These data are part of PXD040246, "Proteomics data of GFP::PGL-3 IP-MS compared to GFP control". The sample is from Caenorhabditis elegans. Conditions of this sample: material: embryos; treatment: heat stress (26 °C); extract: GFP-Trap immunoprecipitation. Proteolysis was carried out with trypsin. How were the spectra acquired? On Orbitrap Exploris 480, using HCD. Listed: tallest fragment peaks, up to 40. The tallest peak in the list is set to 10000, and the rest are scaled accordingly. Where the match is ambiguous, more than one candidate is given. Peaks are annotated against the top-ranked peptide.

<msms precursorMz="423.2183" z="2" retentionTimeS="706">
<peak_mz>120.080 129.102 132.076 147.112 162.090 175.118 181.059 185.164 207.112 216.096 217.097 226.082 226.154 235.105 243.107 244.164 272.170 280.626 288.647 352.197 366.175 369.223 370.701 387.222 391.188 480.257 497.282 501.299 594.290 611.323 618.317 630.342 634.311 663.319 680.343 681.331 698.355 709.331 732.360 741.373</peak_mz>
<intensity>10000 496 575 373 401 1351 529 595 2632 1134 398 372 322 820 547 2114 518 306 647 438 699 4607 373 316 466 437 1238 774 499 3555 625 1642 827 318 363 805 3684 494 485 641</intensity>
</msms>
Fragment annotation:
- y1, 175.118
- y2, 272.170
- y3, 369.223
- y4, 497.282
- y5, 611.323
- y6, 698.355
- b2, 235.105
- y3-NH3, 352.197
- y4-NH3, 480.257
- y5-NH3, 594.290
- y6-H2O, 680.343
- y6-NH3, 681.331
- b2-H2O, 217.097
- a2, 207.112
- NQ internal, 243.107
- Imm-F, 120.080
Possible sequences:
#1 FSNQPPR (confidence 0.99)
Precursor error: +3.4 ppm | Intensity explained: 67% | Backbone bonds with an ion: 6 of 6 | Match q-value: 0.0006 | Protein match: Tudor domain-containing protein (rsd-6, Q19491) | Location: 189-195 | Observed mass: 844.422 Da